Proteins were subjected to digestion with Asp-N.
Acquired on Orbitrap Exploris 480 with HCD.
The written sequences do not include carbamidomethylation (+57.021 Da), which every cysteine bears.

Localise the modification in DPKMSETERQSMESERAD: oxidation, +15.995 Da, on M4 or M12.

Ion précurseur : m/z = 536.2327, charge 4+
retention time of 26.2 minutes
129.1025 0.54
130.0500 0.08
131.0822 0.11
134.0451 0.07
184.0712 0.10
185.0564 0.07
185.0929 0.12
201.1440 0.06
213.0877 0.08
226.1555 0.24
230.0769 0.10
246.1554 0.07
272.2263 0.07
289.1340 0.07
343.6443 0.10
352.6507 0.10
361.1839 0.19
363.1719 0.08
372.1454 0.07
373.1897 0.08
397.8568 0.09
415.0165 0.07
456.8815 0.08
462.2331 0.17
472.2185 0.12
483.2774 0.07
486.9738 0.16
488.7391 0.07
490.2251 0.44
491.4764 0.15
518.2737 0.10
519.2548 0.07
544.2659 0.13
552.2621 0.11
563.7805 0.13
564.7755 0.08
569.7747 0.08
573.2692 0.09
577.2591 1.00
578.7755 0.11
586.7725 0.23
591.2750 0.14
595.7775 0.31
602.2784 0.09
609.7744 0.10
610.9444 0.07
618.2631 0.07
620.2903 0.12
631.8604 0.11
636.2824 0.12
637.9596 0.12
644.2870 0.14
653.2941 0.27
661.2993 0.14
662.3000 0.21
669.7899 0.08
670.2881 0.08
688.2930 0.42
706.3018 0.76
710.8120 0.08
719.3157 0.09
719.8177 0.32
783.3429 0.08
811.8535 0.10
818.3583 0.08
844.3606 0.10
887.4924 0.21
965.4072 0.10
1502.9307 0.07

The signal assigned to b10^2+ at 609.7744, b11^2+ at 653.2941 and y12^2+ at 719.8177 is compatible with M4 and not with M12. The site of modification is M4; the peptide is DPKM[Oxidation]SETERQSMESERAD.

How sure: 99%
Annotated peaks:
- y1, 134.0451
- a2, 185.0929
- b2, 213.0877
- PK internal, 226.1555
- y5^2+, 289.1340
- b6-H2O^2+, 343.6443
- b6^2+, 352.6507
- y3, 361.1839
- KM[Oxidation]S internal, 363.1719
- PKM[Oxidation] internal, 373.1897
- y4-H2O, 472.2185
- y4, 490.2251
- y5, 577.2591
- b10^2+, 609.7744
- b11-H2O^2+, 644.2870
- b11^2+, 653.2941
- b17^3+, 670.2881
- y6-H2O, 688.2930
- y6, 706.3018
- y12-H2O^2+, 710.8120
- y12^2+, 719.8177
- b13^2+, 783.3429
- y16^2+, 965.4072